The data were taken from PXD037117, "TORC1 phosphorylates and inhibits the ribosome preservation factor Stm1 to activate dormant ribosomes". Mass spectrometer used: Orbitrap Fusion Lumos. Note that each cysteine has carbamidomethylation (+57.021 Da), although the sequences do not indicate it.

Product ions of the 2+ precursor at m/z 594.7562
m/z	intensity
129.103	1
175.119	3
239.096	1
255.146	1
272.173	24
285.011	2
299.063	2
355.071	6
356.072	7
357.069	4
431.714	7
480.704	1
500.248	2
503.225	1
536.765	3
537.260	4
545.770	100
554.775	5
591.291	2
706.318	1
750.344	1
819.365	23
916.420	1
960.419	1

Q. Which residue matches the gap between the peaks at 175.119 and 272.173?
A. gap=97.054; residue=proline (P); residue mass=97.053

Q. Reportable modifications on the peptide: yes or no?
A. Yes, modified as follows: phosphorylation on S7.

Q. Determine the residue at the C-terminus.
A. Arginine (R)

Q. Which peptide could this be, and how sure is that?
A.
* IDRDSYS[+79.9663]PR (firm)

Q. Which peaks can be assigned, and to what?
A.
175.119: y1
255.146: y2-NH3
272.173: y2
431.714: y7-H3PO4++
480.704: y7++
500.248: b4
545.770: prec-H3PO4++
591.291: y5-H3PO4
706.318: y6-H3PO4
750.344: b6
819.365: b7-H3PO4
916.420: b8-H3PO4

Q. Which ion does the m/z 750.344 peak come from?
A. The peak at m/z 750.344 comes from b6, that is, the first 6 residues (IDRDSY), charge 1+.

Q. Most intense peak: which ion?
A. At m/z 545.770: prec-H3PO4++, corresponding to the whole peptide after loss of phosphoric acid.

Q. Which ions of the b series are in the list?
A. b4 and b6.

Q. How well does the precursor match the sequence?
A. Error +0.5 ppm vs. calculated m/z 594.7559.